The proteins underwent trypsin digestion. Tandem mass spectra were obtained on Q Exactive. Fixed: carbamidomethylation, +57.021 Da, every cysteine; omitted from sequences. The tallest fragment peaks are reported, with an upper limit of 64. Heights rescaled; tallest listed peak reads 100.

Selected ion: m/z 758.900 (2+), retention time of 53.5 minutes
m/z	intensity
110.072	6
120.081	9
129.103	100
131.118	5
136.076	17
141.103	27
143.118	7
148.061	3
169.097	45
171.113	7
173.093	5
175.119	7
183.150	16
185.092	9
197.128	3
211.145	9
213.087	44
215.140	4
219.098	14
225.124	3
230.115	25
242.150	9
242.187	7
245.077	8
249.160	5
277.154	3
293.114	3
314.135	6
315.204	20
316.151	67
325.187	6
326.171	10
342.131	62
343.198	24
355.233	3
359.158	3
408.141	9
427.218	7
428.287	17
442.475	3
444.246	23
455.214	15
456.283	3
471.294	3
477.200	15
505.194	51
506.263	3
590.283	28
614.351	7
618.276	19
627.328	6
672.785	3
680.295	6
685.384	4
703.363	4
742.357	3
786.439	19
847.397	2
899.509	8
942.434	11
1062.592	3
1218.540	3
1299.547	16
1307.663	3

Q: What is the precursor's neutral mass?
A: First m/z − 1.00728, then × 2: 1515.785 Da.

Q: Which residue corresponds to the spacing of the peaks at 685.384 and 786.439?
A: The interval measures 101.055 and matches threonine (T), residue mass 101.048.

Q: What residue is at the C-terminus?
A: E, that is, glutamate.

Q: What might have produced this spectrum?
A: LPDEYITAGLKPAE (99%)

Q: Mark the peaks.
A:
- 148.061: y1+
- 219.098: y2+
- 316.151: y3+
- 444.246: y4+
- 614.351: y6+
- 685.384: y7+
- 343.198: y7++
- 786.439: y8+
- 1062.592: y10+
- 211.145: b2+
- 326.171: b3+
- 455.214: b4+
- 618.276: b5+
- 427.218: y4-NH3+
- 183.150: a2+
- 590.283: a5+
- 230.115: TAG internal
- 242.150: AGL internal
- 342.131: PDE internal
- 408.141: DEY internal
- 505.194: PDEY internal
- 136.076: Imm-Y
Apparently also in the isolation window: VAEFEAEDAAYFR/2 at m/z 759.35, with b2+ 171.113, y1+ 175.119, y5+ 627.328, y6+ 742.357, y8+ 942.434, y10+ 1218.540